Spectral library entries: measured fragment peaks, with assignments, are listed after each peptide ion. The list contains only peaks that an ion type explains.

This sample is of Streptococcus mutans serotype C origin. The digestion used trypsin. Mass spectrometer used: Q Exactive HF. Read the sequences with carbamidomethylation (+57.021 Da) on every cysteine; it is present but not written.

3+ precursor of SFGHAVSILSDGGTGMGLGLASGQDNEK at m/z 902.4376
329.183 | 18 [int GLAS]
390.201 | 7 [y3]
429.190 | 9 [b4]
500.228 | 7 [b5]
505.230 | 9 [y4]
599.296 | 20 [b6]
686.319 | 17 [b7]
690.306 | 22 [y6]
759.326 | 100 [y7-H2O]
777.339 | 39 [y7]
781.396 | 7 [b8-H2O]
799.406 | 6 [b8]
848.378 | 38 [y8]
912.501 | 9 [b9]
961.470 | 10 [y9]
1018.476 | 61 [y10]
1170.598 | 9 [y12-H2O]
1188.605 | 31 [y12]
Match confidence: 90%

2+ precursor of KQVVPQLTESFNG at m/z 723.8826
101.071 | 5 [immonium Q]
120.081 | 89 [immonium F]
173.056 | 32 [y2-NH3]
190.082 | 40 [y2]
239.149 | 6 [b2-H2O]
240.133 | 13 [b2-NH3]
257.160 | 12 [b2]
320.124 | 11 [y3-NH3]
327.202 | 22 [int QVV]
338.218 | 12 [b3-H2O]
339.202 | 36 [b3-NH3]
356.227 | 32 [b3]
427.302 | 21 [a4]
437.287 | 7 [b4-H2O]
438.270 | 18 [b4-NH3]
440.248 | 15 [int PQLT]
455.296 | 100 [b4]
569.288 | 18 [int PQLTE]
656.322 | 15 [int PQLTES]
680.408 | 25 [b6]
793.495 | 31 [b7]
877.399 | 6 [y8-H2O]
894.529 | 12 [b8]
975.441 | 10 [y9-NH3]
992.457 | 25 [y9]
1023.575 | 13 [b9]
1092.599 | 21 [b10-H2O]
1110.612 | 20 [b10]
1257.689 | 10 [b11]
Match confidence: 99%

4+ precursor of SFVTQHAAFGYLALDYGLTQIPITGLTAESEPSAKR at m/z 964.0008
300.155 | 15 [int ALD]
312.190 | 4 [int PIT]
334.177 | 5 [b3]
413.237 | 5 [int LALD]
558.332 | 14 [y5]
605.290 | 4 [b11^2]
661.829 | 7 [b12^2]
771.377 | 6 [b7]
774.400 | 18 [y7]
778.919 | 46 [y15^2]
825.388 | 5 [b8-NH3]
835.455 | 10 [y16^2]
842.409 | 15 [b8]
903.448 | 6 [y8]
950.016 | 11 [y18^2]
974.483 | 12 [y9]
989.465 | 21 [b9]
1035.063 | 4 [y20^2]
1046.493 | 18 [b10]
1075.527 | 13 [y10]
1209.563 | 33 [b11]
1245.623 | 21 [y12]
1322.646 | 21 [b12]
1346.713 | 21 [y13]
1393.670 | 12 [b13]
1556.828 | 100 [y15]
1621.769 | 5 [b15]
1669.873 | 6 [y16]
Match confidence: 99%